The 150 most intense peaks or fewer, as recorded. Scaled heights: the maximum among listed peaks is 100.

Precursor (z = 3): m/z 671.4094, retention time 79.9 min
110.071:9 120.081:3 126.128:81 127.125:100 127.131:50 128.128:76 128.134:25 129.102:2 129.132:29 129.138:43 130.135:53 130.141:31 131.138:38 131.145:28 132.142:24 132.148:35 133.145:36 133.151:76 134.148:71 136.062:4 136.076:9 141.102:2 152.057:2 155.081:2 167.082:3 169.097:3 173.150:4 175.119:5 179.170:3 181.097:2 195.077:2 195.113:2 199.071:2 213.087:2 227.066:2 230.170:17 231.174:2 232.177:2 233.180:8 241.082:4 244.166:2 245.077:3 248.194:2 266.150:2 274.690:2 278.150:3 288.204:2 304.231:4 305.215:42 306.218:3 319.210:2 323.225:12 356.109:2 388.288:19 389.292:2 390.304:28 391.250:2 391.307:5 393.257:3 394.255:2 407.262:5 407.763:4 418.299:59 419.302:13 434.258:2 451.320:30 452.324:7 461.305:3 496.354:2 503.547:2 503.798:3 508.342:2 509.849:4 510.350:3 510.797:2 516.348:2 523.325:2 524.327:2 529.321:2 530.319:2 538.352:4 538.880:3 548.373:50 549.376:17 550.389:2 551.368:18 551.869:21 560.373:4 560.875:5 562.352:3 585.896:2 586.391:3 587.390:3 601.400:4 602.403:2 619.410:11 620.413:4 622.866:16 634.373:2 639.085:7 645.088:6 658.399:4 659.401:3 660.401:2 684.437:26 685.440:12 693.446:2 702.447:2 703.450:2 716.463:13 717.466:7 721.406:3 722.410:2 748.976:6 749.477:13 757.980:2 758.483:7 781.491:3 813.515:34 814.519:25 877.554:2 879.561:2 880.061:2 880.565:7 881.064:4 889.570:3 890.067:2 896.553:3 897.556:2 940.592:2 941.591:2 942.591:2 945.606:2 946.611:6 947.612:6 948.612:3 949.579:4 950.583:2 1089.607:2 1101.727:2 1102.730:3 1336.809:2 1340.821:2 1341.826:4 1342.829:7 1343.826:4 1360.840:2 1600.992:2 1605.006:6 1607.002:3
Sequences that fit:
1. (+304.21)-IPAK(+304.21)T(+79.97)PPAPK(+304.21) (99%)
Modifications: a TMTpro tag on the N-terminus, a TMTpro tag on K4, phosphorylation on T5 and a TMTpro tag on K10
Formula: C72[13C]21H158N15[15N]6O24P
Theoretical neutral mass: 2011.2053 Da
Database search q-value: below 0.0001
Precursor neutral mass: 2011.206 Da
Fragment matches: 126.13: reporter ion; 127.13: reporter ion; 127.13: reporter ion; 128.13: reporter ion; 128.13: reporter ion; 129.13: reporter ion; 129.14: reporter ion; 130.14: reporter ion; 130.14: reporter ion; 131.14: reporter ion; 131.15: reporter ion; 132.14: reporter ion; 132.15: reporter ion; 133.15: reporter ion; 133.15: reporter ion; 134.15: reporter ion; 266.15: internal PPA; 274.69: y2 2+; 305.22: whole tag; 306.22: whole tag iso1; 390.30: a1; 391.31: a1 iso1; 407.26: y5 2+; 407.76: y5 2+ iso1; 418.30: b1; 419.30: b1 iso1; 451.32: y1; 452.32: y1 iso1; 509.85: b4 2+; 510.35: b4 2+ iso1; 548.37: y2; 549.38: y2 iso1; 551.37: b5-H3PO4 2+; 551.87: b5-H3PO4 2+ iso1; 586.39: b3; 587.39: b3 iso1; 601.40: y3-H2O; 602.40: y3-H2O iso1; 619.41: y3; 620.41: y3 iso1; 716.46: y4; 717.47: y4 iso1; 748.98: y9-H3PO4 2+; 813.52: y5; 814.52: y5 iso1; 896.55: y6-H3PO4; 897.56: y6-H3PO4 iso1; 1101.73: b5-H3PO4

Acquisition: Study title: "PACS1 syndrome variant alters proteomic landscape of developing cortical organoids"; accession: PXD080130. In terms of species, the sample is from Homo sapiens. Sample details: material: cortical organoids. The protein sample was treated with trypsin for digestion. Instrument used: Orbitrap Fusion Lumos. Fragmentation used: HCD.